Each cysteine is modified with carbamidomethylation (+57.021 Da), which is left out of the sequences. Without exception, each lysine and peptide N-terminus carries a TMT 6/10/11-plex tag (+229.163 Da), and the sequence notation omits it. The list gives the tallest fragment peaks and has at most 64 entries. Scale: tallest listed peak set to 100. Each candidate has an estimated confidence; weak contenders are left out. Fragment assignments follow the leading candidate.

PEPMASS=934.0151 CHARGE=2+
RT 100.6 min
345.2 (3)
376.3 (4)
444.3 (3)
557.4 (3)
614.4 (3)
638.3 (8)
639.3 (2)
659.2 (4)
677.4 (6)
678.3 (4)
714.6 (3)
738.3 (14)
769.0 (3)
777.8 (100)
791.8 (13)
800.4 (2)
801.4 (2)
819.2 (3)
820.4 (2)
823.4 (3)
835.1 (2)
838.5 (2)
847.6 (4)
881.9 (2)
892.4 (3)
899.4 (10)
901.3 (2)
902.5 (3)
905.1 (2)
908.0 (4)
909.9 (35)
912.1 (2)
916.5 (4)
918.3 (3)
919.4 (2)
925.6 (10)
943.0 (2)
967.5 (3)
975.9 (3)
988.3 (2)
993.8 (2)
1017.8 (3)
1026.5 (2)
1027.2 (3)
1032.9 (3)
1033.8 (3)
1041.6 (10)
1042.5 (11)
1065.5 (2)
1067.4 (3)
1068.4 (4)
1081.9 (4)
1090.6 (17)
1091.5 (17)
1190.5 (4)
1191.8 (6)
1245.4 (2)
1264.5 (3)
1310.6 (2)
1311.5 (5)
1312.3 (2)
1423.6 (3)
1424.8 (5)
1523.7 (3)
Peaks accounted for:
376.3,y1
677.4,y4
1067.4,y8
1310.6,y10
1423.6,y11
345.2,b1
444.3,b2
557.4,b3
614.4,b4
800.4,b5
901.3,b6
988.3,b7
1190.5,b9
Top hit: DVIGWTSSDTSLK
Certainty: 0.90
Next best: none in contention
Precursor mass error: +0.9 ppm
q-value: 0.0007
Protein match: Signal-induced proliferation-associated 1-like protein 1 (Sipa1l1, Q8C0T5)
Protein positions: 903-915
Species: Mus musculus
Precursor neutral mass: 1866.016 Da

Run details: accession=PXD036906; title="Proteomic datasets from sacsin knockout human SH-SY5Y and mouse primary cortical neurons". Taxonomy: Mus musculus. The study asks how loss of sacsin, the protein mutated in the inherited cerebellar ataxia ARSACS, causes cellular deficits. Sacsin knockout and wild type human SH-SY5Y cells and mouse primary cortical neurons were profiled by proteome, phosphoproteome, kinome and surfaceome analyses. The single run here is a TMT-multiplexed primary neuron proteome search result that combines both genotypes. The enzyme used for digestion was trypsin. Dissociation method: CID. Fragment m/z values are accurate only to about 0.5.